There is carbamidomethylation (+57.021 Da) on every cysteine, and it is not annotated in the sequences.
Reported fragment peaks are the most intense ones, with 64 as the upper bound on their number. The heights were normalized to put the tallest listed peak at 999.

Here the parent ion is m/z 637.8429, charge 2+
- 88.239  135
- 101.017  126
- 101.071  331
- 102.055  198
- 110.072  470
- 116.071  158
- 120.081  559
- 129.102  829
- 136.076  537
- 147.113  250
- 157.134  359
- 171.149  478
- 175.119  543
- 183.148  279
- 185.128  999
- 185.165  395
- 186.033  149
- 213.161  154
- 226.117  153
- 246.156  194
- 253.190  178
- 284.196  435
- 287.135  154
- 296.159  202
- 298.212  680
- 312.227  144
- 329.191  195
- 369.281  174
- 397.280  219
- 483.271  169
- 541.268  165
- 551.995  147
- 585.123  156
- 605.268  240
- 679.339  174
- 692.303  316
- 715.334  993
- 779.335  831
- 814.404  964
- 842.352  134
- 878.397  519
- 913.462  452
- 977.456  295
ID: LAIVVSSPDM(ox)AR
Certainty: 99%
Close rivals: none in contention
Modifications: oxidation on M10
Error: +1.0 ppm
Bond coverage: 8 of 11
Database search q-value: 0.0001
Neutral mass: 1273.671 Da
Order not shown by the fragments: L1-A2, P8-M10
Fragment assignments: [(185.128, "b2"), (715.334, "y7-CH4SO"), (814.404, "y8-CH4SO"), (779.335, "y7"), (298.212, "b3"), (175.119, "y1"), (878.397, "y8"), (284.196, "internal AIV"), (157.134, "a2"), (692.303, "y6"), (605.268, "y5"), (397.280, "b4"), (329.191, "y3-CH4SO"), (246.156, "y2"), (541.268, "y5-CH4SO"), (312.227, "internal IVV")]

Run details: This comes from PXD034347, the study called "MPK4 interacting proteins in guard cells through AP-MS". Source species: Arabidopsis thaliana. 500 epidermal peels ground in buffer; anti-FLAG bead immunoprecipitation with 3xFLAG peptide elution; SDS-PAGE, in-gel trypsin digestion, ZipTip desalting; nanoLC C18 (180 min gradient) on Q Exactive Plus, DDA top10 HCD. enzyme=trypsin. MS/MS fragmentation: HCD.